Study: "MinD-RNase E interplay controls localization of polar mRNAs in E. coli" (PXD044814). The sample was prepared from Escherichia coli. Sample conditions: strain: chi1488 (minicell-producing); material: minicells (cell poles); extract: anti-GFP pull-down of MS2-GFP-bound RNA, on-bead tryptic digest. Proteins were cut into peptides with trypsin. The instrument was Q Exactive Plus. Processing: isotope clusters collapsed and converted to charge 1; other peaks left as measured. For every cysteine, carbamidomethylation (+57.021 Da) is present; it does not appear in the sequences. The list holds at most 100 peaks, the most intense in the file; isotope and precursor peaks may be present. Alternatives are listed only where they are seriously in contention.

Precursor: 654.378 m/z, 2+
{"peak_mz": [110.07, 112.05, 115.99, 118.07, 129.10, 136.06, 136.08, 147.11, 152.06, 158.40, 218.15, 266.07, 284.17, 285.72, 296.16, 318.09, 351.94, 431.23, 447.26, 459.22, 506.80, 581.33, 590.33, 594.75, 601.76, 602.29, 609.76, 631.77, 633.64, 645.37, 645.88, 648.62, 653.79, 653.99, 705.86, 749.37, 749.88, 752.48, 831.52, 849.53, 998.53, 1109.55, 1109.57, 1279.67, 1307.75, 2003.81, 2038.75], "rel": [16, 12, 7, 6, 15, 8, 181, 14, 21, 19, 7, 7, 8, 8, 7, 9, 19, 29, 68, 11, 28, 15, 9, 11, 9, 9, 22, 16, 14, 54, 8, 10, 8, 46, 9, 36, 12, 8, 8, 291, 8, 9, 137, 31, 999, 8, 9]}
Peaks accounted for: 110.07 is immonium H, 129.10 is y1-H2O, 136.08 is immonium Y, 147.11 is y1, 284.17 is y2, 296.16 is b3, 431.23 is a4, 447.26 is b8-H2O++, 459.22 is b4, 506.80 is y8++, 581.33 is b10++, 645.37 is precursor-H2O++, 752.48 is y6, 849.53 is y7, 1307.75 is precursor
Peptide call: (pyro)-QLAYPINKLHK [high]
Mods: cyclisation to pyroglutamate on the N-terminus | Chemical formula: C62H98N16O15 | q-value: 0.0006 | Protein: Small ribosomal subunit protein bS6 (rpsF, P0A4D1) | Location: 46-56 | Species: Escherichia coli | Neutral mass: 1306.741 Da | Order not shown by the fragments: Q1-A3, I6-L9